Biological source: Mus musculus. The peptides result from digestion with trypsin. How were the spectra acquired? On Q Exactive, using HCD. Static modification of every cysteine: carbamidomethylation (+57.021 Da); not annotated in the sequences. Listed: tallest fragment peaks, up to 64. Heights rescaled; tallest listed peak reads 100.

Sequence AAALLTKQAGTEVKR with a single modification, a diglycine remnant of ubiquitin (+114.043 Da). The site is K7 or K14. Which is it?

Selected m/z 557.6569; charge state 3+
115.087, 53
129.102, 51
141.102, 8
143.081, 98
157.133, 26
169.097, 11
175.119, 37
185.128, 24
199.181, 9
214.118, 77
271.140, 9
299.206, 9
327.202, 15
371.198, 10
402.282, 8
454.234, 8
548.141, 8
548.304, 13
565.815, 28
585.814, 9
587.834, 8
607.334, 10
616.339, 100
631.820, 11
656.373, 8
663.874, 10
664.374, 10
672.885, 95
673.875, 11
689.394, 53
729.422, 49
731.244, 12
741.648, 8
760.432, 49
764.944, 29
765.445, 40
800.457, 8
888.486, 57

A fit to y6 at 689.394, y7 at 760.432 and y8 at 888.486 is obtained with K7 and not with K14. K7 carries the modification: AAALLTK[+114.0429]QAGTEVKR.

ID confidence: 0.99
Annotated peaks: y10^2+ 616.339 | b2 143.081 | y11^2+ 672.885 | b3 214.118 | y8 888.486 | a2 115.087 | y6 689.394 | y7 760.432 | y12^2+ 729.422 | y13^2+ isotope 765.445 | y1 175.119 | y13^2+ 764.944 | y9^2+ 565.815 | internal AL-CO 157.133 | internal AL 185.128 | b4 327.202 | y11-NH3^2+ 664.374 | y11-H2O^2+ 663.874 | y10-H2O^2+ 607.334 | a4 299.206 | y3 402.282 | y14^2+ 800.457